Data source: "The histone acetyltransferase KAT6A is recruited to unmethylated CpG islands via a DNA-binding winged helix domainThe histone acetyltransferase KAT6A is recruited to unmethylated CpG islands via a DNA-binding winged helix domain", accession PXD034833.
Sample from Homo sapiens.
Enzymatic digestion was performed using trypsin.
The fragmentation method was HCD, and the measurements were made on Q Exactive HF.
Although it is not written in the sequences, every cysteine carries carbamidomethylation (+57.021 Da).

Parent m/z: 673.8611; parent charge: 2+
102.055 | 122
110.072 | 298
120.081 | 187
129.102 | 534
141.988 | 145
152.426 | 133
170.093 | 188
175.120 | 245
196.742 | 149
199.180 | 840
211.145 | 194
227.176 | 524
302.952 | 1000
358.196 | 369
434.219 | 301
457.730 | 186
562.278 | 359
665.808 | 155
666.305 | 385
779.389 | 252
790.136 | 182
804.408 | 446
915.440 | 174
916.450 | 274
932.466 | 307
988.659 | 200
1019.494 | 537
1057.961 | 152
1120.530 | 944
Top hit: LLTSQELQMQR
How sure: confident
Modifications: none; Calculated monoisotopic mass: 1345.7024 Da; Mass error: +3.9 ppm; Intensity explained: 41%; Bonds covered: 7 of 10; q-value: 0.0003; From protein: Probable helicase senataxin (SETX, Q7Z333); Protein positions: 1342-1352; Neutral mass: 1345.708 Da
Annotation: 199.180 a2; 1019.494 y8; 227.176 b2; 804.408 y6; 562.278 y4; 932.466 y7; 434.219 y3; 175.120 y1; 457.730 y7-H2O++; 915.440 y7-NH3; 102.055 Imm-E